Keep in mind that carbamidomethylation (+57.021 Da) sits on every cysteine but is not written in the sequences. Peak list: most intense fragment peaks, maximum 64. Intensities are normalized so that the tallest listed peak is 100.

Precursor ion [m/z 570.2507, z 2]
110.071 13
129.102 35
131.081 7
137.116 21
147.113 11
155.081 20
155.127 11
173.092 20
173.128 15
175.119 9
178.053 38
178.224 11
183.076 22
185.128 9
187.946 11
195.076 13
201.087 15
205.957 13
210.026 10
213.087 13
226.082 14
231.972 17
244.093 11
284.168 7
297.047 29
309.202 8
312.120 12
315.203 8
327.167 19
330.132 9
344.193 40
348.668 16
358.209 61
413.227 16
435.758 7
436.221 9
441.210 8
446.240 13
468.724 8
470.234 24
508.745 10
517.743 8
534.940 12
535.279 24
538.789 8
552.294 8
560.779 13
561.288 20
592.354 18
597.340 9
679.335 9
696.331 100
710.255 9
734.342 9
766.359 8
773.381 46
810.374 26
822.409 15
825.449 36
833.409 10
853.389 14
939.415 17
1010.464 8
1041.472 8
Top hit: EAENPEGEEK(+8) (99%)
Elemental formula: C39[13C]6H70N10[15N]2O22; Mass error: -0.1 ppm; Cleavages seen: 7 of 9; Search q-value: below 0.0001; Order not shown by the fragments: P5-E6, G7-E8
Explained peaks:
110.071 13 unknown
129.102 35 unknown
131.081 7 unknown
137.116 21 y1-H2O
147.113 11 unknown
155.081 20 unknown
155.127 11 y1
173.092 20 a2
173.128 15 unknown
175.119 9 unknown
178.053 38 unknown
178.224 11 unknown
183.076 22 b2-H2O
185.128 9 unknown
187.946 11 unknown
195.076 13 unknown
201.087 15 b2
205.957 13 unknown
210.026 10 unknown
213.087 13 unknown
226.082 14 unknown
231.972 17 unknown
244.093 11 unknown
284.168 7 y2
297.047 29 unknown
309.202 8 unknown
312.120 12 b3-H2O
315.203 8 unknown
327.167 19 unknown
330.132 9 b3
344.193 40 unknown
348.668 16 y6++
358.209 61 unknown
413.227 16 unknown
435.758 7 unknown
436.221 9 unknown
441.210 8 unknown
446.240 13 unknown
468.724 8 unknown
470.234 24 y4
508.745 10 unknown
517.743 8 unknown
534.940 12 unknown
535.279 24 unknown
538.789 8 unknown
552.294 8 unknown
560.779 13 unknown
561.288 20 unknown
592.354 18 unknown
597.340 9 unknown
679.335 9 unknown
696.331 100 y6
710.255 9 b7-NH3
734.342 9 unknown
766.359 8 unknown
773.381 46 unknown
810.374 26 y7
822.409 15 unknown
825.449 36 unknown
833.409 10 unknown
853.389 14 unknown
939.415 17 y8
1010.464 8 y9
1041.472 8 unknown

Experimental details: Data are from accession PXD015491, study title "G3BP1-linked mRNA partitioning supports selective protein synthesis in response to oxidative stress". This sample is of Homo sapiens origin. The study asks how the stress granule nucleator G3BP1 partitions mRNAs and proteins under arsenite-induced oxidative stress in prostate cancer PC-3 cells. For proteomics, APEX proximity labelling compared heavy SILAC cells expressing APEX-G3BP1 with light SILAC cells expressing empty APEX vector, with or without arsenite. Biotinylated proteins were pulled down with streptavidin and the light and heavy samples were mixed per run. Sample conditions: strain: PC-3; material: cells; extract: streptavidin pull-down of APEX-biotinylated proteins; silac mix: light empty-vector APEX control and heavy APEX-G3BP1. For digestion, trypsin was used. Instrument used: Orbitrap Fusion Lumos. Fragmentation used: HCD.